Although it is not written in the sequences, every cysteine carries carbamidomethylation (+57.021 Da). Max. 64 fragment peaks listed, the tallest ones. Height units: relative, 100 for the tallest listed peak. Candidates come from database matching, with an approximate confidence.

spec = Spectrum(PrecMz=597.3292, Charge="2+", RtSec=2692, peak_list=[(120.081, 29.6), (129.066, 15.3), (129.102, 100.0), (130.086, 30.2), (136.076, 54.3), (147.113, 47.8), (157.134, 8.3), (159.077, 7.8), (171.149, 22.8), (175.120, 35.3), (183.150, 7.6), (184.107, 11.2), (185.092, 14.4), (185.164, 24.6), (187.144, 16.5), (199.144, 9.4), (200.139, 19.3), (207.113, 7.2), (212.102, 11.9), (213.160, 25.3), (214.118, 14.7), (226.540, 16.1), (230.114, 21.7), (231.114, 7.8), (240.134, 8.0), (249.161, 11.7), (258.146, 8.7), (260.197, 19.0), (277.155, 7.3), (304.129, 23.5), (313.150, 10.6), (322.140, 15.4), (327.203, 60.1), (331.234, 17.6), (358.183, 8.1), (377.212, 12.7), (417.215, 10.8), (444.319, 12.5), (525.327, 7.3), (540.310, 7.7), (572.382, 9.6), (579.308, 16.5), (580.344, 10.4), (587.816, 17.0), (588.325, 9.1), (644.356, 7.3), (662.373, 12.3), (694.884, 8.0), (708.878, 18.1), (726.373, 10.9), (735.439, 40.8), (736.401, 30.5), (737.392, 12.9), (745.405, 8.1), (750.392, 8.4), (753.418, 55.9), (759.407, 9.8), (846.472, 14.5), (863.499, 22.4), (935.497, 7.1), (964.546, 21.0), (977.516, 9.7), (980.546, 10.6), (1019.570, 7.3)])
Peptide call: AGTTQYQLALK (almost certain)
Molecular formula: C53H88N14O17 | Mass error: -1.1 ppm | Species: Fervidobacterium pennivorans | Termini: one end was not made by the enzyme | Residues whose order the peaks leave open: A1-G2
Peak labels: {"b2": 129.066, "y1-H2O": 129.102, "y1-NH3": 130.086, "imm. Y": 136.076, "y1": 147.113, "b3-H2O": 212.102, "b3": 230.114, "y2": 260.197, "b4-H2O": 313.150, "y3": 331.234, "y4": 444.319, "y5": 572.382, "precursor-H2O++": 588.325, "y6": 735.439, "y7-NH3": 846.472, "y7": 863.499, "y8": 964.546}

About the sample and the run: The biological material was derived from Fervidobacterium pennivorans DSM 9078. Recorded for this sample: strain: DSM 9078; genome: CP003260. Enzyme used for proteolysis: trypsin. Mass spectrometer: Orbitrap Exploris 480.